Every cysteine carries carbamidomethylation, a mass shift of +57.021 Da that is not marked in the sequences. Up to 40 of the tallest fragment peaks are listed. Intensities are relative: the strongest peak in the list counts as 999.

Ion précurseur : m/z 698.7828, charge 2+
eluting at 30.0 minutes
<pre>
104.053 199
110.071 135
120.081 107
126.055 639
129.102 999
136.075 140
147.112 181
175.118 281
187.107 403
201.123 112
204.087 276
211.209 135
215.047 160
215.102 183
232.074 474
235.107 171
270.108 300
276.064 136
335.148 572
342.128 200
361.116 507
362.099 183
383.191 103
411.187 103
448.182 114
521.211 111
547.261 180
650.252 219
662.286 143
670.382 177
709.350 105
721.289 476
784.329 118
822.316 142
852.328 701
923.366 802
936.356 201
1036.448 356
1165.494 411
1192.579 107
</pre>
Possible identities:
1. ACELAMAEADCR (prob. 90%)
Molecular formula: C53H89N17O21S3; Calculated mass: 1395.5581 Da; Explained intensity: 47%; Cleavages seen: 9 of 11; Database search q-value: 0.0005; From protein: RIB43A-like with coiled-coils protein 2 (LOC116306652, A0A6P8IYK8); Protein positions: 196-207; Measured neutral mass: 1395.551 Da; Stretches of unproven order: A1-C2, A9-D10
Explained peaks: 104.053 = immonium M, 175.118 = y1, 232.074 = b2, 276.064 = int(DC), 335.148 = y2, 361.116 = b3, 521.211 = y4, 650.252 = y5, 721.289 = y6, 852.328 = y7, 923.366 = y8, 1036.448 = y9, 1165.494 = y10

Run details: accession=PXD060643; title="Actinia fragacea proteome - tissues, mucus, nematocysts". The analysed material came from Actinia fragacea. Recorded for this sample: extract: SDT buffer protein extract, trypsin digest. Proteins were subjected to digestion with trypsin. Spectra were acquired on Q Exactive HF.